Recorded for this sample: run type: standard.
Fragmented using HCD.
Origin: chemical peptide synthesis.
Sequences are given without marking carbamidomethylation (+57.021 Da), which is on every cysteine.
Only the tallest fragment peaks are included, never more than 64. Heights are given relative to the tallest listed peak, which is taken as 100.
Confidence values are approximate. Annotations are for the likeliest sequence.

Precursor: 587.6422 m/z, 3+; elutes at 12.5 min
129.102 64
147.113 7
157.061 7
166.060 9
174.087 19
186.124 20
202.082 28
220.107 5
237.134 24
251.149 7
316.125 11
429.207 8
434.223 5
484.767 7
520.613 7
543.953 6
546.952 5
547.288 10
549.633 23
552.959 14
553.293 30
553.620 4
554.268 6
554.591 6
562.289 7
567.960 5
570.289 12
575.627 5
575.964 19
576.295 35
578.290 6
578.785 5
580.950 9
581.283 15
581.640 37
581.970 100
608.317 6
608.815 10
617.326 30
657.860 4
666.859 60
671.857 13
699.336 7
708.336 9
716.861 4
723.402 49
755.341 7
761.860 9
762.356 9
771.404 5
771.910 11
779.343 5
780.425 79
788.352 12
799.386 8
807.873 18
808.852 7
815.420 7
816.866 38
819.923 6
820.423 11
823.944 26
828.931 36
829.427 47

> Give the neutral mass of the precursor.
(m/z − 1.00728) × 3 = 1759.905 Da.

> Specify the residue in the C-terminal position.
K, that is, lysine.

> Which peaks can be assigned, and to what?
  147.113 y1
  434.223 y4
  484.767 y8(2+)
  553.293 y9(2+)
  617.326 y10(2+)
  666.859 y11(2+)
  723.402 y12(2+)
  780.425 y13(2+)
  823.944 y14(2+)
  202.082 b2
  316.125 b3
  429.207 b4
  129.102 y1-H2O
  608.317 y10-H2O(2+)
  608.815 y10-NH3(2+)
  657.860 y11-H2O(2+)
  771.910 y13-NH3(2+)
  815.420 y14-NH3(2+)
  799.386 b14-NH3(2+)
  174.087 a2
  581.640 parent-H2O(3+)
  581.970 parent-NH3(3+)
  251.149 int IH

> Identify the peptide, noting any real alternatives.
NSNLVQHQRIHTGEK
Probability: 0.99

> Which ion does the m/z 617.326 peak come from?
The signal at m/z 617.326 corresponds to y10(2+), namely the last 10 residues (QHQRIHTGEK), charge 2+.

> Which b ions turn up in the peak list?
b2, b3 and b4.

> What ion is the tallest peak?
m/z 581.970 is assigned as parent-NH3(3+), that is, the whole peptide after loss of ammonia.

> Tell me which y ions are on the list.
y1, y4, y8, y9, y10, y11, y12, y13 and y14.